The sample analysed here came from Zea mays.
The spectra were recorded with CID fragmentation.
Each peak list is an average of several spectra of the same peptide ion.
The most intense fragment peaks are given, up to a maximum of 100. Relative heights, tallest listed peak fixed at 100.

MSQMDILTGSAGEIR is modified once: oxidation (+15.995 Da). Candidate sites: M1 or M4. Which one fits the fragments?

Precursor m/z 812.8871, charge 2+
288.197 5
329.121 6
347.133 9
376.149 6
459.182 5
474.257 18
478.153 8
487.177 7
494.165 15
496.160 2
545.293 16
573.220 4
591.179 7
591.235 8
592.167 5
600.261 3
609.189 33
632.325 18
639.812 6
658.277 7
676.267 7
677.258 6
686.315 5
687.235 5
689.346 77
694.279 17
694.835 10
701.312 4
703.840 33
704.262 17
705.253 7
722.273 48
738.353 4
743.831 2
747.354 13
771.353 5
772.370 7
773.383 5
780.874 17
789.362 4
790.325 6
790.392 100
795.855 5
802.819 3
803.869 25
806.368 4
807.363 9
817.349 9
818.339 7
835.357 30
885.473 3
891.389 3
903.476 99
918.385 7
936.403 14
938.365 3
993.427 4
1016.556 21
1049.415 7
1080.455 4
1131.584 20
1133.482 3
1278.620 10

Modification at M4 explains y13++ at 703.840, y14++ at 747.354 and y12 at 1278.620; modification at M1 does not. Site = M4; peptide = MSQM[+15.9949]DILTGSAGEIR.

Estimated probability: 0.99
Assigned peaks:
* 288.197 = y2
* 474.257 = y4
* 545.293 = y5
* 632.325 = y6
* 689.346 = y7
* 790.392 = y8
* 903.476 = y9
* 1016.556 = y10
* 1131.584 = y11
* 1278.620 = y12
* 639.812 = y12++
* 703.840 = y13++
* 747.354 = y14++
* 347.133 = b3
* 494.165 = b4
* 609.189 = b5
* 722.273 = b6
* 835.357 = b7
* 936.403 = b8
* 993.427 = b9
* 1080.455 = b10
* 885.473 = y9-H2O
* 694.835 = y13-H2O++
* 738.353 = y14-H2O++
* 329.121 = b3-H2O
* 591.179 = b5-H2O
* 592.167 = b5-NH3
* 658.277 = b6-CH4SO
* 704.262 = b6-H2O
* 705.253 = b6-NH3
* 771.353 = b7-CH4SO
* 817.349 = b7-H2O
* 918.385 = b8-H2O
* 1133.482 = b11-H2O
* 694.279 = a6
* 807.363 = a7
* 780.874 = precursor-CH4SO++
* 803.869 = precursor-H2O++
* 376.149 = internal M[+15.9949]DI
* 478.153 = internal SQM[+15.9949]D
* 818.339 = b7-H2O isotope